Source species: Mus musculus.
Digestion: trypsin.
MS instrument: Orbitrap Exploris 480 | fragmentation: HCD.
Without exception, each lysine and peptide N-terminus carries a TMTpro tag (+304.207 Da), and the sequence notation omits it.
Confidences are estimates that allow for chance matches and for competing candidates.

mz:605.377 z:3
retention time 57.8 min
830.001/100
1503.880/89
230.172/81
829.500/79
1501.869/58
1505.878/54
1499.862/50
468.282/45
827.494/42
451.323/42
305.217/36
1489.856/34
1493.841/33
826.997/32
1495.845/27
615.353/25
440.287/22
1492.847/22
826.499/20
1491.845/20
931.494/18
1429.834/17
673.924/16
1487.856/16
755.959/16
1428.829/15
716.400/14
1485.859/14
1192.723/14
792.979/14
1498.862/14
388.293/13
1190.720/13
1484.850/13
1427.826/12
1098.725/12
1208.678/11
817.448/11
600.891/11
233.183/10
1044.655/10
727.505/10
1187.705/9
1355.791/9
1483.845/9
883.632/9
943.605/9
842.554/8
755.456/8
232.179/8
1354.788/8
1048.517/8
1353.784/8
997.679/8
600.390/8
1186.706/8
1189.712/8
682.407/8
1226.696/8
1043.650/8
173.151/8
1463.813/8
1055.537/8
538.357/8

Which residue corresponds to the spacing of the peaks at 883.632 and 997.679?
Measured gap 114.047 versus residue mass 114.043: a match to asparagine (N).

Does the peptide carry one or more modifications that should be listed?
None to report.

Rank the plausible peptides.
YFTTNKK 99%

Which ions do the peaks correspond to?
305.217 is tag ion | 440.287 is a1 | 451.323 is y1 | 468.282 is b1 | 600.390 is y5++ | 600.891 is y5++ 13C | 615.353 is b2 | 673.924 is y6++ | 682.407 is b6++ | 716.400 is b3 | 817.448 is b4 | 883.632 is y2 | 931.494 is b5 | 997.679 is y3 | 1098.725 is y4

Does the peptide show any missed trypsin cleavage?
The count is 1, after K6.

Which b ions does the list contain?
b1, b2, b3, b4, b5 and b6.

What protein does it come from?
AP-2 complex subunit beta (Ap2b1, Q9DBG3), residues 6 to 12.

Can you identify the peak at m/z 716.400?
m/z 716.400 is assigned as b3, that is, the first 3 residues (YFT), charge 1+.